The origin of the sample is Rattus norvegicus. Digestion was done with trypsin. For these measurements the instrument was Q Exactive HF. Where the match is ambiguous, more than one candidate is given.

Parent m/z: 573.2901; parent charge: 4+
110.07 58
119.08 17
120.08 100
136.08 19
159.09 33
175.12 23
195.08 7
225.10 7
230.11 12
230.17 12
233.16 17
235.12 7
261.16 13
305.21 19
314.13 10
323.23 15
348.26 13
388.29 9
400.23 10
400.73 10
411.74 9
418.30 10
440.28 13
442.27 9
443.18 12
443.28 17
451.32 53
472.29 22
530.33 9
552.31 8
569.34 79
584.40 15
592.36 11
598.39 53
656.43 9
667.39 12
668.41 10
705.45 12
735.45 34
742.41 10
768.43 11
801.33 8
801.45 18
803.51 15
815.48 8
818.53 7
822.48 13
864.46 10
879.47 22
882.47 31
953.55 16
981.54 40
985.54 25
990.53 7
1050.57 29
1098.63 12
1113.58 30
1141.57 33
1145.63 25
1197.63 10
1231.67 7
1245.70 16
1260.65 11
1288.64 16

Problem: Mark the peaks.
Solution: {"451.32": "y_1", "598.39": "y_2", "735.45": "y_3", "822.48": "y_4", "411.74": "y_4^2", "985.54": "y_5", "1098.63": "y_6", "1245.70": "y_7", "230.11": "b_2", "801.33": "b_7", "314.13": "internal PTD", "443.18": "internal PTDE", "110.07": "Imm-H", "120.08": "Imm-F", "136.08": "Imm-Y", "305.21": "intact tag"}

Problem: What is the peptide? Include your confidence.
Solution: TQPTDEEMLFIYSHFK[TMTpro]
Estimated confidence: almost certain